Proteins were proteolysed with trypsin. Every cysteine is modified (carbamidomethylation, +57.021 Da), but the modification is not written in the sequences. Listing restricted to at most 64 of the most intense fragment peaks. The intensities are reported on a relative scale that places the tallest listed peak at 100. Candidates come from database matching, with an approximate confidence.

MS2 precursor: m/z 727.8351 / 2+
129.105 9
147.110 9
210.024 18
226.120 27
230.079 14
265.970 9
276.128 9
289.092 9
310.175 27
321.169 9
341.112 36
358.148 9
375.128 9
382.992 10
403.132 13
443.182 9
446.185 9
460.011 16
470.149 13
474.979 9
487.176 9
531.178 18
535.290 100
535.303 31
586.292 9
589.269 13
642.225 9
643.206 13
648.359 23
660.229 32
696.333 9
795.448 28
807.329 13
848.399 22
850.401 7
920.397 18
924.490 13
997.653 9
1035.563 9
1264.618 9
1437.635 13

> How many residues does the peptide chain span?
It has 11 residues.

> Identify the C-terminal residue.
Lysine (K)

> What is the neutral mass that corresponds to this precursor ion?
1453.656 Da, the result of (m/z minus 1.00728) times 2.

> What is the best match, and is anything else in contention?
(ac)-MDNQEFIPQYK
Confidence in the match: 99%
Other possibilities: none

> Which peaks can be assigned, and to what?
y1+ at 147.110, internal PQ at 226.120, internal DN at 230.079, y2+ at 310.175, a3+ at 375.128, b3+ at 403.132, internal DNQE at 487.176, b4+ at 531.178, y4+ at 535.290, b5-H2O+ at 642.225, b5-NH3+ at 643.206, y5+ at 648.359, b5+ at 660.229, y6+ at 795.448, b7+ at 920.397, y7+ at 924.490